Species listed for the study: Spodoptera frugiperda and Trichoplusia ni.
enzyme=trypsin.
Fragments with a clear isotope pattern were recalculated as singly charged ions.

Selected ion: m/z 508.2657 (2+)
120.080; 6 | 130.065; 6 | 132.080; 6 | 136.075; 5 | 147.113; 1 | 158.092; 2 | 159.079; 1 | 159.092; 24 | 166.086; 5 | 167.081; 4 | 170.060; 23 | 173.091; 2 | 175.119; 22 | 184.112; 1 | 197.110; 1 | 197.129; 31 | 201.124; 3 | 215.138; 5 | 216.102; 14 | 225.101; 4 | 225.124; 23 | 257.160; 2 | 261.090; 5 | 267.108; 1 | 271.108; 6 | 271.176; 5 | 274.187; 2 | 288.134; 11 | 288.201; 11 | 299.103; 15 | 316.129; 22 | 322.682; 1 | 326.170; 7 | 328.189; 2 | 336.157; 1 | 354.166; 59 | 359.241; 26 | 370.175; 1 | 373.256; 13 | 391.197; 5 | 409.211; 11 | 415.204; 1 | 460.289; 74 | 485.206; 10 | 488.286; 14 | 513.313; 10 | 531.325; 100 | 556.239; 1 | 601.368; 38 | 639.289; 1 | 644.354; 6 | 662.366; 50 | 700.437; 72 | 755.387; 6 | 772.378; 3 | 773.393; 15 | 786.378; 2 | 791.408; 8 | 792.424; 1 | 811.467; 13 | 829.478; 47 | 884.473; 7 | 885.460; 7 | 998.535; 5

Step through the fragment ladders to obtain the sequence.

Given a precursor m/z of 508.2657 and a charge of 2+, the neutral mass equals 1014.517 Da.

y series, reading in from the C-terminus, initial value water plus a proton (19.018):
y1 175.119: +156.101 = R
y2 288.201: +113.082 = L/I
y3 359.241: +71.040 = A
y4 460.289: +101.048 = T
y5 531.325: +71.036 = A
y6 662.366: +131.041 = M
y7 791.408: +129.042 = E
Subtracting the last y ion from MH+: 224.12 = a stretch that the mass alone does not identify

b ions: N-terminus first, starting mass one proton (1.007):
b? 225.124: +224.117 = a stretch that the mass alone does not identify
b? 354.166: +129.042 = E
b? 485.206: +131.040 = M
b? 556.239: +71.033 = A

That gives <gap 224.117>EMATALR; these steps do not settle the rest. L is written for L/I.

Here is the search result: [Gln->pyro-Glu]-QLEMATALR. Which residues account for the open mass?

- [Gln->pyro-Glu]-QL: calculated 224.116, observed 224.117
Peptide mass: 1014.517 Da (calculated).

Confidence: confident
Explained peaks:
* 531.325 = y5
* 460.289 = y4
* 354.166 = b3
* 662.366 = y6
* 197.129 = a2
* 359.241 = y3
* 225.124 = b2
* 175.119 = y1
* 773.393 = y7-H2O
* 288.201 = y2
* 485.206 = b4
* 513.313 = y5-H2O
* 791.408 = y7
* 326.170 = a3
* 644.354 = y6-H2O
* 271.176 = y2-NH3
* 261.090 = EM internal
* 257.160 = y5-H2O++
* 173.091 = AT internal
* 158.092 = y1-NH3
* 336.157 = b3-H2O
* 322.682 = y6-H2O++
* 556.239 = b5